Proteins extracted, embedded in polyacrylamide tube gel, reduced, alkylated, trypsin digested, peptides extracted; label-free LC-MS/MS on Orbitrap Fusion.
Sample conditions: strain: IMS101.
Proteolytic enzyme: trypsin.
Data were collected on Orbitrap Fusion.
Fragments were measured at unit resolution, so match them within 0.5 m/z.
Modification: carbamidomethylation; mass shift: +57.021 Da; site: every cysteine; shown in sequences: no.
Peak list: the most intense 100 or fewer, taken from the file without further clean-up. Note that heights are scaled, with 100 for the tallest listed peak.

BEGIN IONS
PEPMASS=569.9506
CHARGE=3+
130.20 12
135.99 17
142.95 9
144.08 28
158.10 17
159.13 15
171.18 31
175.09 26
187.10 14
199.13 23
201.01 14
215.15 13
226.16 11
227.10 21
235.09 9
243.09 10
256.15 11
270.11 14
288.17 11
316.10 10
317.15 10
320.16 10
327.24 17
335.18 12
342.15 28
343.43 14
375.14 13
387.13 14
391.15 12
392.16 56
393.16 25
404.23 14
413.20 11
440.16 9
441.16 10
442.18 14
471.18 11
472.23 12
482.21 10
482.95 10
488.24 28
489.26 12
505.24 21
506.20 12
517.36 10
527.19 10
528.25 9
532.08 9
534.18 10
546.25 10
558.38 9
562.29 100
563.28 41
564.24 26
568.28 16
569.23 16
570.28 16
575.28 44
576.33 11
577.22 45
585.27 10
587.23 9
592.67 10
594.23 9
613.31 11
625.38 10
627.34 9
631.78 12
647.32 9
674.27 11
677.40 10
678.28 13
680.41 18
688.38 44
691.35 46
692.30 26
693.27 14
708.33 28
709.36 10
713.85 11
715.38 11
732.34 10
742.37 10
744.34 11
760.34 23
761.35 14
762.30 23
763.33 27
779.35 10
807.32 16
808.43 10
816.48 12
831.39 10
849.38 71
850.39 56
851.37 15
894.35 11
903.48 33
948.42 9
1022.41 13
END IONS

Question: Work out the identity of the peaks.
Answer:
175.09,y1 +R
335.18,y2 +C
392.16,y3 +G
505.24,y4 +I
562.29,y5 +G
691.35,y6 +E
762.30,y7 +A
849.38,y8 +S
948.42,y9 +V
227.10,b2 +LL
342.15,b3 +D
441.16,b4 +V
613.31,b6 +GD
760.34,b7 +F
158.10,y1-NH3
375.14,y3-NH3
488.24,y4-NH3
674.27,y6-NH3
744.34,y7-H2O
742.37,b7-H2O
199.13,a2
489.26,y4-NH3+i
563.28,y5+i
692.30,y6+i
761.35,b7+i

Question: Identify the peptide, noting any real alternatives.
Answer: LLDVGDFVSAEGIGCR [99%]

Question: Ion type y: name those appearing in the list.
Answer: y1, y2, y3, y4, y5, y6, y7, y8 and y9.